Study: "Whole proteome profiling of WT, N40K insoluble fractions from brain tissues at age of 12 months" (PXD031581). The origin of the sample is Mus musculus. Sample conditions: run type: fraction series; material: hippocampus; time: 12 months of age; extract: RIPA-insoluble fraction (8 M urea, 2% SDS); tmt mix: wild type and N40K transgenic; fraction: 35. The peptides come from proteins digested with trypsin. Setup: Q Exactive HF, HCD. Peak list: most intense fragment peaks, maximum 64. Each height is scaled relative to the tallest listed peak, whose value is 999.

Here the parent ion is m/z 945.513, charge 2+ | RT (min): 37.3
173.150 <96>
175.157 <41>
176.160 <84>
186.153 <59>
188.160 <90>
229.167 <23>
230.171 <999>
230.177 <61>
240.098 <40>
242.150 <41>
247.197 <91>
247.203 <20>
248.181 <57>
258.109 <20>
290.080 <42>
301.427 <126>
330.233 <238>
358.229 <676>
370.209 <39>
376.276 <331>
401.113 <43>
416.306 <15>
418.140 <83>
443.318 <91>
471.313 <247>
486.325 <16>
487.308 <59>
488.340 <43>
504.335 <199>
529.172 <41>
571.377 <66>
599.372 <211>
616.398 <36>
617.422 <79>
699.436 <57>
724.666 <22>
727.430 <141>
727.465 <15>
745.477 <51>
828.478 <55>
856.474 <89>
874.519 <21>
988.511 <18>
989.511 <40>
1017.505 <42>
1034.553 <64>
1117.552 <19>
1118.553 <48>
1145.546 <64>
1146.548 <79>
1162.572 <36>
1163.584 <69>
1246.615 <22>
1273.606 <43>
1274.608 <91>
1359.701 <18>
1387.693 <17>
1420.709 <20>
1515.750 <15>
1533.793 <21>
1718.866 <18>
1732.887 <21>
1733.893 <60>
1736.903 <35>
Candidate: [TMT6plex]-QLQQEC[Carbamidomethyl]EQLQK[TMT6plex] (prob. 99%)
Modified residues: a TMT 6/10/11-plex tag on the N-terminus, carbamidomethylation on C6 and a TMT 6/10/11-plex tag on K11; Chemical formula: C74[13C]8H138N20[15N]2O26S; Theoretical neutral mass: 1889.0082 Da; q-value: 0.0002; Protein match: Serine/threonine-protein kinase SIK3 (Sik3, Q6P4S6); Protein positions: 698-708; Protein's organism: Mus musculus; Observed mass: 1889.011 Da
Matched peaks:
| m/z | ion |
|---|---|
| 230.171 | cleaved tag |
| 240.098 | internal-QE-H2O |
| 242.150 | internal-LQ |
| 258.109 | internal-QE |
| 290.080 | internal-EC[Carbamidomethyl] |
| 330.233 | a1 |
| 358.229 | b1 |
| 370.209 | internal-LQQ |
| 376.276 | y1 |
| 418.140 | internal-QEC[Carbamidomethyl] |
| 443.318 | a2 |
| 471.313 | b2 |
| 486.325 | y2-H2O |
| 487.308 | y2-NH3 |
| 504.335 | y2 |
| 571.377 | a3 |
| 599.372 | b3 |
| 617.422 | y3 |
| 699.436 | a4 |
| 727.430 | b4 |
| 727.465 | y4-H2O |
| 745.477 | y4 |
| 828.478 | a5 |
| 856.474 | b5 |
| 874.519 | y5 |
| 1034.553 | y6 |
| 1117.552 | a7 |
| 1145.546 | b7 |
| 1146.548 | b7 isotope |
| 1163.584 | y7 |
| 1273.606 | b8 |